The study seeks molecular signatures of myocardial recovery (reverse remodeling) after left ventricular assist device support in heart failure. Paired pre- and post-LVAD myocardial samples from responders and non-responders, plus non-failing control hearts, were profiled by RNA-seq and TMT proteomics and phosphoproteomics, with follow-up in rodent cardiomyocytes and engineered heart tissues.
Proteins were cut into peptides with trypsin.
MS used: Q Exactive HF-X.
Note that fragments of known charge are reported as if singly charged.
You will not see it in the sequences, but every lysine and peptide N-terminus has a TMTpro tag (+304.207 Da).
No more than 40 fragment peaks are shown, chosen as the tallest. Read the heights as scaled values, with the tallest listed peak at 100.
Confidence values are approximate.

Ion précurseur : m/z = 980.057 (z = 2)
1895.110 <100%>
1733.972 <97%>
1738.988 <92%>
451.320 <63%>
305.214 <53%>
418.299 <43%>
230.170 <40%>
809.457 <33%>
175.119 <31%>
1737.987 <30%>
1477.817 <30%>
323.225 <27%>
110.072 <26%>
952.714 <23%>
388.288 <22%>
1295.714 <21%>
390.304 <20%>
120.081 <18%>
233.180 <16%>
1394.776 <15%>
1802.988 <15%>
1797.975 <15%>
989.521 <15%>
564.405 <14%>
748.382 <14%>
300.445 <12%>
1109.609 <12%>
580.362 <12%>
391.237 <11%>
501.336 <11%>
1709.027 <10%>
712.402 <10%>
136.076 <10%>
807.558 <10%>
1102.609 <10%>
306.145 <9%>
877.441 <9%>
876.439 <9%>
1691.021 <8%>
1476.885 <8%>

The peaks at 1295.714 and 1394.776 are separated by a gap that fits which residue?
The separation is 99.062, consistent with valine (V) at residue mass 99.068.

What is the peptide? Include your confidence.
{"LM[Oxidation]VSVSGRPPPVITW": "99%"}

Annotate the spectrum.
306.145 (y2) | 712.402 (y6) | 809.457 (y7) | 1109.609 (y10) | 1295.714 (y12) | 1394.776 (y13) | 418.299 (b1) | 1477.817 (y14-CH4SO) | 501.336 (b2-CH4SO) | 1476.885 (b12-CH4SO) | 1691.021 (b14-CH4SO) | 1737.987 (b14-NH3) | 390.304 (a1) | 305.214 (cleaved tag)